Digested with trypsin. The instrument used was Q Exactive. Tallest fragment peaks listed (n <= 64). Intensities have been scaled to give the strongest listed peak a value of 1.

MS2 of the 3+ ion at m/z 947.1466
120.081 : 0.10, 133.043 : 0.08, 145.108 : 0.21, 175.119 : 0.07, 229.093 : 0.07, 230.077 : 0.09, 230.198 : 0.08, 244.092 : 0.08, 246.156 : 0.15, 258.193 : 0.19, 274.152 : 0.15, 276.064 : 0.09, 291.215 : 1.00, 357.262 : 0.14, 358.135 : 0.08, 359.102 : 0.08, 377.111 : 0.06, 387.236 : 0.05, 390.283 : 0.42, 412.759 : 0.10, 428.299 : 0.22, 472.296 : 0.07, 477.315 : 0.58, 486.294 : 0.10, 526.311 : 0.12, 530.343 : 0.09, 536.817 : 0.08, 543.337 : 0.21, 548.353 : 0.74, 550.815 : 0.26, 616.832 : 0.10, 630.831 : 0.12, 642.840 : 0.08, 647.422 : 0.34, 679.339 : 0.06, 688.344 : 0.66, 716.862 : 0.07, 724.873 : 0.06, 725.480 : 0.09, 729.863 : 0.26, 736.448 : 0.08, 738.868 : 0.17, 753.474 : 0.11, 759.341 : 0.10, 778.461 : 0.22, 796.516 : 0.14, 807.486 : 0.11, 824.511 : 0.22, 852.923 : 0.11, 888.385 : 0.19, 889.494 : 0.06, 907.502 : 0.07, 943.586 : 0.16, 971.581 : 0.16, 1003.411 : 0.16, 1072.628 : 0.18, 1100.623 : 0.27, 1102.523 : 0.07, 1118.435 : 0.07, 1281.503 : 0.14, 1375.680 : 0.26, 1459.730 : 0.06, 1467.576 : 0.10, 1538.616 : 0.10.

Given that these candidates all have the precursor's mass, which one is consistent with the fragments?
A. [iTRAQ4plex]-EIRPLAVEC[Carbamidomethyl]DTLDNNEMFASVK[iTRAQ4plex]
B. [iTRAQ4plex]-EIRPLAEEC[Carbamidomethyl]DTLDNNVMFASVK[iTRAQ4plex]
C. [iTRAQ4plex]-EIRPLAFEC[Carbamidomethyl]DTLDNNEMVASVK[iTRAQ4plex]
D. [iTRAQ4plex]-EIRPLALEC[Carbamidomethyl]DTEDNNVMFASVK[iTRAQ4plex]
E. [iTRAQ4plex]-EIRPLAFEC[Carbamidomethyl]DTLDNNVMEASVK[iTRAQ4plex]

C, i.e. [iTRAQ4plex]-EIRPLAFEC[Carbamidomethyl]DTLDNNEMVASVK[iTRAQ4plex]. Ion types: b and y; matched: 10 for A, 12 for B, 22 for C, 10 for D and 20 for E.

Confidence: 99%
Peak annotations: 120.081: imm F, 133.043: imm C(cam), 145.108: intact tag, 229.093: int NN, 230.077: int DN, 244.092: int NE, 246.156: a1, 274.152: b1, 276.064: int C[Carbamidomethyl]D, 291.215: y1, 358.135: int NNE, 359.102: int C[Carbamidomethyl]DT-H2O, 377.111: int C[Carbamidomethyl]DT, 387.236: b2, 390.283: y2, 412.759: b6 2+, 477.315: y3, 486.294: b7 2+, 526.311: b3-NH3, 530.343: y4-H2O, 543.337: b3, 548.353: y4, 550.815: b8 2+, 630.831: b9 2+, 647.422: y5, 679.339: b10-H2O 2+, 688.344: b10 2+, 725.480: a5, 729.863: b11-H2O 2+, 736.448: b5-NH3, 738.868: b11 2+, 753.474: b5, 778.461: y6, 796.516: a6, 807.486: b6-NH3, 824.511: b6, 852.923: b13 2+, 889.494: y7-H2O, 907.502: y7, 943.586: a7, 971.581: b7, 1072.628: a8, 1100.623: b8, 1375.680: b10